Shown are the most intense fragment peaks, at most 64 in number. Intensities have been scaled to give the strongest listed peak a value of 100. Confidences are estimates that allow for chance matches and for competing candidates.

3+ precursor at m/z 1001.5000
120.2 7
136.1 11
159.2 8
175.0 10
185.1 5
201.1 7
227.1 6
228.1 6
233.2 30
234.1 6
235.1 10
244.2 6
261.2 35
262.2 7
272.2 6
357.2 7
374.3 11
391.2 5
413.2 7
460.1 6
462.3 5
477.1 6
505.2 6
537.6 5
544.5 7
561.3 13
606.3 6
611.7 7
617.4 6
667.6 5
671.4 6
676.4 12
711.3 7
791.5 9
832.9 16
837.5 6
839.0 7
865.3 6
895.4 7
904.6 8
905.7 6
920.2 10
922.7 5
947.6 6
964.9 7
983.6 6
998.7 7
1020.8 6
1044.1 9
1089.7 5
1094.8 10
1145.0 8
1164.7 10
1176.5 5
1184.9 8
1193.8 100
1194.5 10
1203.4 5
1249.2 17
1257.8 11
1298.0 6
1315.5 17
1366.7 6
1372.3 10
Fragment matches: 175.0 [y1], 462.3 [y4], 561.3 [y5], 676.4 [y6], 791.5 [y7], 904.6 [y8], 1164.7 [y10], 1366.7 [y12], 1044.1 [y19^2+], 1094.8 [y20^2+], 1193.8 [y22^2+], 1257.8 [y23^2+], 1315.5 [y24^2+], 261.2 [b2], 374.3 [b3], 617.4 [b5], 920.2 [b17^2+], 832.9 [y23-H2O^3+], 233.2 [a2]
Candidates, best first:
  FLLDQPTTSAGRHPDSDIFLDDVTVSR - 99%
Modifications: none; Molecular formula: C131H204N36O45; Theoretical neutral mass: 3001.4781 Da; Precursor error: +0.0 ppm; Share of listed intensity explained: 52%; Protein match: Glycogen accumulation regulator GarA (garA, A0QYG2); Precursor neutral mass: 3001.478 Da

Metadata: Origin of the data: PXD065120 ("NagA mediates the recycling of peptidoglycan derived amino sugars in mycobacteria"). Sampled organism(s): Mycolicibacterium smegmatis. Experimental condition: material: whole cells; medium: Middlebrook 7H9; time: mid-exponential phase (OD600 0.8); genotype: wild type. The digestion used trypsin. The mass spectrometer used for acquisition was Orbitrap Fusion. Expect fragment mass errors of up to 0.5 m/z.